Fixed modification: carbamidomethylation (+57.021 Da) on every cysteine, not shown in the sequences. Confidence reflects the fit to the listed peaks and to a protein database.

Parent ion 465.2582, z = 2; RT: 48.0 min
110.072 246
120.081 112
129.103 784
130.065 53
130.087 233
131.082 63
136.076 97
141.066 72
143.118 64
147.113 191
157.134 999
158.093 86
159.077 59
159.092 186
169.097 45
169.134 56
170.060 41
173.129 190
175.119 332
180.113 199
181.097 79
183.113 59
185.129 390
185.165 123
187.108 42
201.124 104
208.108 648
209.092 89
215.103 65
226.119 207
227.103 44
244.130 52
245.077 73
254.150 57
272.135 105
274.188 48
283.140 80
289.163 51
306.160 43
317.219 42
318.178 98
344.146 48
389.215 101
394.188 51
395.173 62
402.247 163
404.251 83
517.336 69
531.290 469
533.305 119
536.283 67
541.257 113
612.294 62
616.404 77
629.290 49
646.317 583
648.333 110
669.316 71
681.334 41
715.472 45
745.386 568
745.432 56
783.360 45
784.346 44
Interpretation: ALVDELNR
Reliability: 99%
Mods: none; Elemental formula: C39H68N12O14; Calculated monoisotopic mass: 928.4978 Da; Mass error: +4.4 ppm; Explained intensity: 40%; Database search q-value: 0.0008
Fragment matches: 157.134 (a2); 158.093 (y1-NH3); 175.119 (y1); 185.129 (b2); 272.135 (y2-NH3); 289.163 (y2); 344.146 (int(VDE)); 402.247 (y3); 531.290 (y4); 629.290 (y5-NH3); 646.317 (y5); 745.386 (y6)
Probably co-isolated: LSHANSAVVLSAVK/3 at m/z 465.94, with 147.113 (y1); 201.124 (b2); 317.219 (y3); 404.251 (y4); 517.336 (y5); 616.404 (y6); 681.334 (b7); 715.472 (y7)

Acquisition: The sample is from Mus musculus. Peptides were produced with trypsin as the protease. Note that the data were acquired on Q Exactive HF with HCD fragmentation.